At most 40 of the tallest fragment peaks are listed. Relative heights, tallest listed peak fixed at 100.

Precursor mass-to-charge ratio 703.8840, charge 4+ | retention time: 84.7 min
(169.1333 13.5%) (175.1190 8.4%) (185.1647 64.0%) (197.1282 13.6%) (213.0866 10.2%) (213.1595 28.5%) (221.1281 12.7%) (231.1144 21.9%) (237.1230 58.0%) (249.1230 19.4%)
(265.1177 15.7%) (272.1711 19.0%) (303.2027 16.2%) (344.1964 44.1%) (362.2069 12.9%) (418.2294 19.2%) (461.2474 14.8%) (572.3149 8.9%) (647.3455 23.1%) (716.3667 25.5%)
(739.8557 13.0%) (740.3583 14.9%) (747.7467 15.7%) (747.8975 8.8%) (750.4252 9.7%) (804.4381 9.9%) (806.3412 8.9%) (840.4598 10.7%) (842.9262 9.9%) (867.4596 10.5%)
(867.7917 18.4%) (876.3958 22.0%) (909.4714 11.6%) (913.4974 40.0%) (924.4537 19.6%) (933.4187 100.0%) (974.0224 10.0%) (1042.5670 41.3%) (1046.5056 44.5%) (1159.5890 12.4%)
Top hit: IVETEPVVKGQTAANSFKPAVLDN(deam)GVK, probability 60%; something unlisted, probability 40%
Observed mass: 2811.507 Da
Identified fragments: 303.2027 is y(3) +GVK | 418.2294 is y(4) +N(deam) | 913.4974 is y(9) | 909.4714 is y(18)^2 | 747.7467 is y(22)^3 | 867.4596 is y(25)^3 +ETE | 213.1595 is b(2) +IV | 185.1647 is a(2) | 867.7917 is y(25)^3 M+1

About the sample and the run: Organisms in this study: Alteromonas macleodii and Ruegeria pomeroyi DSS-3. Sample conditions: strain: DSS-3; material: cells; medium: acetate. The enzyme used for digestion was trypsin. The data come from Orbitrap Fusion.